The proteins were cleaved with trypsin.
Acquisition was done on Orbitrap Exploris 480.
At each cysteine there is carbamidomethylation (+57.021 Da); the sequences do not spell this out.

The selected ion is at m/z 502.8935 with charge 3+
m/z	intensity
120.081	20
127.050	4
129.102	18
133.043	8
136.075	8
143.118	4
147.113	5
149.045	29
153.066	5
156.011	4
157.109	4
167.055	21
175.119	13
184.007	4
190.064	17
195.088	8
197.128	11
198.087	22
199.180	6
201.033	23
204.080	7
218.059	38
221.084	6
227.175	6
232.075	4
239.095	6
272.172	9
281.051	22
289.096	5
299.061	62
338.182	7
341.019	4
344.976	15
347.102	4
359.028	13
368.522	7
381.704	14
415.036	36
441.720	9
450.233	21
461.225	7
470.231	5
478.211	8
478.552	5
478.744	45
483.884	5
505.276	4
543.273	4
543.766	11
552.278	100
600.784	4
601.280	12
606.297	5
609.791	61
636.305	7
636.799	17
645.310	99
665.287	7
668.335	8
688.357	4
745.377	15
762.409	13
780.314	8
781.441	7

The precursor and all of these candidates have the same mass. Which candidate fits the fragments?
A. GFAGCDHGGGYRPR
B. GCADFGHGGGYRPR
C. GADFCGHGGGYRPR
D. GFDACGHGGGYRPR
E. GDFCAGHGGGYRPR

B. Matches among the b and y ions: 5 for A, 10 for B, 6 for C, 6 for D and 6 for E.

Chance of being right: 99%
Assignments:
120.081	immonium F
133.043	immonium C(cam)
136.075	immonium Y
157.109	y1-H2O
175.119	y1
190.064	a2
195.088	GH internal
204.080	CA-CO internal
218.059	b2
232.075	CA internal
272.172	y2
289.096	b3
347.102	CAD internal
381.704	y7^2+
441.720	y8-NH3^2+
450.233	y8^2+
470.231	y9-NH3^2+
478.744	y9^2+
483.884	y13^3+
543.766	y10-NH3^2+
552.278	y10^2+
600.784	y11-H2O^2+
601.280	y11-NH3^2+
609.791	y11^2+
636.305	y12-H2O^2+
636.799	y12-NH3^2+
645.310	y12^2+
688.357	y6-NH3
745.377	y7-NH3